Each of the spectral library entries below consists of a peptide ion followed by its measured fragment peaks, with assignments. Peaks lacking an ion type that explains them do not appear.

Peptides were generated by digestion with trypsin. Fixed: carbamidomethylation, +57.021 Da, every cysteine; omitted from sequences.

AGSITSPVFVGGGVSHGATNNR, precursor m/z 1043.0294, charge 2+
1756.88[12] (y18)
1655.82[22] (y17)
1568.79[80] (y16)
1551.76[7] (y16-NH3)
1471.74[8] (y15)
1453.73[6] (b16)
1372.68[38] (y14)
1225.60[39] (y13)
1126.54[100] (y12)
1109.52[5] (y12-NH3)
1069.52[18] (y11)
1034.53[10] (parent-H2O++ 13C)
1034.03[5] (parent-H2O++)
1012.50[9] (y10)
959.52[3] (b10)
955.47[6] (y9)
941.52[7] (b10-H2O)
935.47[2] (y19++)
878.94[7] (y18++)
856.41[24] (y8)
842.45[7] (b9-H2O)
828.42[11] (y17++)
784.90[19] (y16++)
769.37[11] (y7)
713.39[6] (b8)
695.37[6] (b8-H2O)
687.34[5] (y14++ 13C)
686.85[4] (y14++)
632.31[26] (y6)
575.29[2] (y5)
517.26[9] (b6)
504.25[10] (y4)
499.25[21] (b6-H2O)
489.27[2] (a6)
443.27[2] (internal PVFV)
431.23[6] (internal SPVF)
430.23[5] (b5)
412.22[6] (b5-H2O)
403.21[5] (y3)
344.20[8] (internal PVF)
311.17[7] (b4-H2O)
289.16[4] (y2)
284.16[6] (internal SPV)
216.10[7] (b3)
197.13[8] (internal PV)
169.13[5] (internal PV-CO)
Confidence in the match: 99%

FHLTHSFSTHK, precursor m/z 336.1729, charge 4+
706.35[5] (y6)
688.34[2] (y6-H2O)
619.32[6] (y5)
499.27[2] (b4)
472.73[2] (y8++)
472.25[11] (y4)
454.24[2] (y4-H2O)
422.21[2] (y7++)
413.21[2] (y7-H2O++)
398.22[4] (b3)
385.22[3] (y3)
362.18[4] (b6++)
353.68[4] (y6++)
352.20[4] (internal HLT)
344.68[1] (y6-H2O++)
334.19[1] (internal HLT-H2O)
326.15[2] (internal THS)
318.67[1] (b5++)
308.13[1] (internal THS-H2O)
285.13[18] (b2)
284.17[12] (y2)
266.16[7] (y2-H2O)
257.14[7] (a2)
251.15[9] (internal HL)
239.11[11] (internal TH)
223.16[5] (internal HL-CO)
207.11[21] (y5+++)
147.11[8] (y1)
130.09[12] (y1-NH3)
129.10[11] (y1-H2O)
120.08[100] (imm. F)
110.07[90] (imm. H)
Confidence in the match: 99%

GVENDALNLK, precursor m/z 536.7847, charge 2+
787.43[11] (y7)
673.39[10] (y6)
558.36[10] (y5)
487.32[10] (y4)
374.24[14] (y3)
357.21[3] (y3-NH3)
260.20[10] (y2)
157.10[16] (b2)
147.11[13] (y1)
130.09[6] (y1-NH3)
129.10[100] (a2)
102.06[8] (imm. E)
86.10[36] (imm. L/I)
84.08[12] (imm. K-NH3)
84.04[10] (imm. E-H2O)
Confidence in the match: 99%

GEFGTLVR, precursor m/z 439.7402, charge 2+
692.41[6] (y6)
545.34[36] (y5)
527.33[6] (y5-H2O)
488.32[15] (y4)
471.29[5] (y4-NH3)
430.73[1] (parent-H2O++)
387.27[12] (y3)
346.71[4] (y6++)
337.70[14] (y6-H2O++)
274.19[8] (y2)
264.17[4] (y5-H2O++)
244.66[1] (y4++)
215.14[1] (internal TL)
205.10[8] (internal FG)
187.14[2] (internal TL-CO)
187.07[30] (b2)
177.10[5] (internal FG-CO)
175.12[16] (y1)
159.08[49] (a2)
120.08[100] (imm. F)
102.06[11] (imm. E)
86.10[34] (imm. L/I)
84.05[12] (imm. E-H2O)
74.06[1] (imm. T)
72.08[2] (imm. V)
Confidence in the match: 99%